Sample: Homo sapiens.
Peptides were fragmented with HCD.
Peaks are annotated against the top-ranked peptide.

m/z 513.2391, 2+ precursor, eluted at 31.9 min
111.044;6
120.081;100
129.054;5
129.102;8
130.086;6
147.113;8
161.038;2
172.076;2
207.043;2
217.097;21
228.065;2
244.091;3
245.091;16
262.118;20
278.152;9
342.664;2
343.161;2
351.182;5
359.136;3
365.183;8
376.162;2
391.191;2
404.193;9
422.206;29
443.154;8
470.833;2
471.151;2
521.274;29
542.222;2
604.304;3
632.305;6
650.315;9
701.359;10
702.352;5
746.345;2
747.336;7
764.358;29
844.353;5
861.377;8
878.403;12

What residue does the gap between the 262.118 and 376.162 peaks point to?
Here the gap is 114.044, a match for asparagine (N) with its residue mass of 114.043.

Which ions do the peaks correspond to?
m/z 147.113: y1 +K
m/z 278.152: y2 +M
m/z 365.183: y3 +S
m/z 422.206: y4 +G
m/z 521.274: y5 +V
m/z 650.315: y6 +E
m/z 764.358: y7 +N
m/z 878.403: y8 +N
m/z 262.118: b2 +FN
m/z 376.162: b3 +N
m/z 129.102: y1-H2O
m/z 130.086: y1-NH3
m/z 404.193: y4-H2O
m/z 632.305: y6-H2O
m/z 746.345: y7-H2O
m/z 747.336: y7-NH3
m/z 861.377: y8-NH3
m/z 245.091: b2-NH3
m/z 359.136: b3-NH3
m/z 244.091: internal-NE
m/z 343.161: internal-NEV
m/z 120.081: imm F

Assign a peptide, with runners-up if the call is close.
FNNEVGSMK [near certain]

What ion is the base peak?
m/z 120.081 = imm F; the immonium ion of phenylalanine.